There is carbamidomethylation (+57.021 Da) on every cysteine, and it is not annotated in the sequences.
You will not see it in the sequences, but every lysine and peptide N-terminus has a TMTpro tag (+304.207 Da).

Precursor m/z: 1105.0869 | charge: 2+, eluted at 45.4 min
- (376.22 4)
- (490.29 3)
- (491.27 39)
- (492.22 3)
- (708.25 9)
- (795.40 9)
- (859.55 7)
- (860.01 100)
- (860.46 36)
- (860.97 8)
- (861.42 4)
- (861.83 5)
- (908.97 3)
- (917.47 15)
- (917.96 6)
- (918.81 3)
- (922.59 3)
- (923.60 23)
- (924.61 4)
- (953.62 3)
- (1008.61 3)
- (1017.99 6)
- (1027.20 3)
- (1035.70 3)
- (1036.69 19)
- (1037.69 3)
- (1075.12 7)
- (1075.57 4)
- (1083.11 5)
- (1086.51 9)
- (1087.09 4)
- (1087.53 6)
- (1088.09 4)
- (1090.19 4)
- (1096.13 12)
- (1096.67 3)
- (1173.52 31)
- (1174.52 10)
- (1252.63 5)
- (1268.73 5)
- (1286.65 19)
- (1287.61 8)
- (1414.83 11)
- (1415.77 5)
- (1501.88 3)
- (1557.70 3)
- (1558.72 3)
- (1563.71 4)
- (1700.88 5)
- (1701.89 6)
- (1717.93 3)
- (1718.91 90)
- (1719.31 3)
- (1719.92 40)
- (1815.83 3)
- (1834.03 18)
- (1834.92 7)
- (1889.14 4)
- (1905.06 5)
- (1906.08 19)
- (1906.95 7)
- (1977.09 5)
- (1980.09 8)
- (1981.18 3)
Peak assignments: 708.25: y6+ | 795.40: y7+ +S | 1086.51: y9+ +YQ | 1173.52: y10+ +S | 1286.65: y11+ +I | 1718.91: y12+ +K | 860.01: y12++ | 1834.03: y13+ +N[Deamidated] | 917.47: y13++ | 376.22: b1+ +A | 491.27: b2+ +N[Deamidated] | 923.60: b3+ +K | 1036.69: b4+ +I | 1414.83: b7+ +SYQ | 1501.88: b8+ +S | 1906.08: b12+ | 1700.88: y12-H2O+ | 1701.89: y12-NH3+ | 1815.83: y13-H2O+ | 1268.73: b6-H2O+ | 1889.14: b12-NH3+ | 1008.61: a4+ | 1096.13: parent-H2O++ | 492.22: b2+ isotope | 924.61: b3+ isotope | 1037.69: b4+ isotope | 1174.52: y10+ isotope | 1287.61: y11+ isotope | 1415.77: b7+ isotope | 1834.92: y13+ isotope | 1906.95: b12+ isotope
Peptide: AN[Deamidated]KISYQSSSTEER
Match probability: 55%
Alternative assignments: ANKISYQ[Deamidated]SSSTEER [10%]
Observed mass: 2208.159 Da

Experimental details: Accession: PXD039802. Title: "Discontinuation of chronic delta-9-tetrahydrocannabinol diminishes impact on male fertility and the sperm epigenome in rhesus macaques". Species: Macaca mulatta. The proteins underwent trypsin digestion. Instrument for these spectra: Orbitrap Fusion. Expect fragment mass errors of up to 0.5 m/z.